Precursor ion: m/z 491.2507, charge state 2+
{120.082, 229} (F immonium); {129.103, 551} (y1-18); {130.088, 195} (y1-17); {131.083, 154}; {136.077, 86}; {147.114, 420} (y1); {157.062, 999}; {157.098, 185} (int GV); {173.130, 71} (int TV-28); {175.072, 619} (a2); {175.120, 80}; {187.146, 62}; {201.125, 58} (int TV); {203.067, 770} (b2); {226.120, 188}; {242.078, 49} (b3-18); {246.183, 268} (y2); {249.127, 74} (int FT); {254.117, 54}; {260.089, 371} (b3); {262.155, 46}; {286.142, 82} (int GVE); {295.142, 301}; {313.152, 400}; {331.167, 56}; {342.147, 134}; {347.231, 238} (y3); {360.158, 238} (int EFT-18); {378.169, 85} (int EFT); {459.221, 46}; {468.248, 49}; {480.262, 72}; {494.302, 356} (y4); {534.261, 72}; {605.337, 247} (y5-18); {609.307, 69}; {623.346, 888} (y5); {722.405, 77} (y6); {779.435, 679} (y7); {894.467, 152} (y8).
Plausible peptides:
* SDGVEFTVK (confidence 99%)
Modifications: none; Theoretical neutral mass: 980.4815 Da; Precursor mass error: +5.5 ppm; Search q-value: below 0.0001

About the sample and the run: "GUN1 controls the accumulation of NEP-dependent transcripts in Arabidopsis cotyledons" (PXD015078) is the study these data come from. The sample was sourced from Arabidopsis thaliana. The sample: strain: Col-0; genotype: wild type; material: seedlings (cotyledons); treatment: lincomycin; time: 6 days after sowing; extract: soluble protein fraction. The peptides result from digestion with trypsin. The measurements were made on Q Exactive.